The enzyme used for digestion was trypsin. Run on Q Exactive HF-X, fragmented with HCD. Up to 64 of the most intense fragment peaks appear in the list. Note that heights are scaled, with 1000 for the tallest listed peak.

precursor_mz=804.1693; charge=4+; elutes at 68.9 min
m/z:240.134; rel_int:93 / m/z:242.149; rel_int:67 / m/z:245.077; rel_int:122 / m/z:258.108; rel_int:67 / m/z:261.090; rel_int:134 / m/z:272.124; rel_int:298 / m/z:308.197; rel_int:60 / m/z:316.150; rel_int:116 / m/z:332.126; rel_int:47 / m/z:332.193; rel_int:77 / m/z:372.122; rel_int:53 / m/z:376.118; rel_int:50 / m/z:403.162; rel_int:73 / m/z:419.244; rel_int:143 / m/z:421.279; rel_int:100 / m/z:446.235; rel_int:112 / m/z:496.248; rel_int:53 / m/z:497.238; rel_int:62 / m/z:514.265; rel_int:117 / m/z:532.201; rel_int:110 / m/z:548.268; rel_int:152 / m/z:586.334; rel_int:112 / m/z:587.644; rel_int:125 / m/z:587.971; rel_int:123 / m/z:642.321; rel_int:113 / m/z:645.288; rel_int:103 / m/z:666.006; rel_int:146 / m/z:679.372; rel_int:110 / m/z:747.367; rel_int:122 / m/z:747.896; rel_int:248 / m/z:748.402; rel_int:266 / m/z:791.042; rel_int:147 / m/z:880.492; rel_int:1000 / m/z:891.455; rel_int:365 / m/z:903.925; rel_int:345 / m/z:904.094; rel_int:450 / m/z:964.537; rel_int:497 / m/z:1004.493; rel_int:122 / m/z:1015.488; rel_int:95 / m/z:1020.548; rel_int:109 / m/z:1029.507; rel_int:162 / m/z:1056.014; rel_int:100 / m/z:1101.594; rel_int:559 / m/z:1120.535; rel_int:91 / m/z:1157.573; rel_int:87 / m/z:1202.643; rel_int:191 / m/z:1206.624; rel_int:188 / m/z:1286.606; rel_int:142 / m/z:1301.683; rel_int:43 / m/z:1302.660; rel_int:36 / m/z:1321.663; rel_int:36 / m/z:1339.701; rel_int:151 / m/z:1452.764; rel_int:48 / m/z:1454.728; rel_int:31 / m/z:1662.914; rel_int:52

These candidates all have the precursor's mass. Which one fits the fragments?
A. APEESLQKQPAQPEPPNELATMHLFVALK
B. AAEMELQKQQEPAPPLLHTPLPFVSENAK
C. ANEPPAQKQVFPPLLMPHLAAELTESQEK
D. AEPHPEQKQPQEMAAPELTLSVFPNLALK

Answer: B
Matches among the b and y ions: 0 for A, 17 for B, 0 for C and 0 for D.

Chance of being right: 0.99
Marked peaks: int LQ (242.149), int QE (258.108), int EM (261.090), b3 (272.124), int PPL (308.197), int VSE (316.150), int AEM (332.126), y3 (332.193), b4 (403.162), int PPLL (421.279), y8 2+ (446.235), int KQQE (514.265), b5 (532.201), y5 (548.268), b6 (645.288), y16 2+ (880.492), y8 (891.455), y18 2+ (964.537), y19-NH3 2+ (1020.548), b9 (1029.507), y10 (1101.594), b10 (1157.573), y11 (1202.643), b11 (1286.606), y12 (1339.701), y15 (1662.914)